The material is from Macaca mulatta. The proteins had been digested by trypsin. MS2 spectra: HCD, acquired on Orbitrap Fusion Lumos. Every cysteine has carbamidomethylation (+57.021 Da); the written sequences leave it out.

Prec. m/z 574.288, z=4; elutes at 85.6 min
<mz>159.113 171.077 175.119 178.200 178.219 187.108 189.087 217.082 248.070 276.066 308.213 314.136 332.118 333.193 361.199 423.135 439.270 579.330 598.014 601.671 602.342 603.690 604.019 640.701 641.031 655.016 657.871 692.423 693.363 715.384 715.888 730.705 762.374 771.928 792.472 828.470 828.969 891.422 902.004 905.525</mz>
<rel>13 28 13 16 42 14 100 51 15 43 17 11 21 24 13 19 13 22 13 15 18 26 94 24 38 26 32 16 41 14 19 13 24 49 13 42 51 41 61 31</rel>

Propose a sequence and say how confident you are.
SEDCFILDHGKDGKIFVWK - 99%

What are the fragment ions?
y2 at 333.193, y4 at 579.330, y7++ at 439.270, y11++ at 657.871, y12++ at 715.384, y13++ at 771.928, y14++ at 828.470, y15++ at 902.004, y15+++ at 601.671, y16+++ at 655.016, y17+++ at 693.363, b2 at 217.082, a2 at 189.087, DC-CO internal at 248.070, DC internal at 276.066, DCF internal at 423.135, y12++ isotope at 715.888, y14++ isotope at 828.969

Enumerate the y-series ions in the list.
y2, y4, y7, y11, y12, y13, y14, y15, y16 and y17.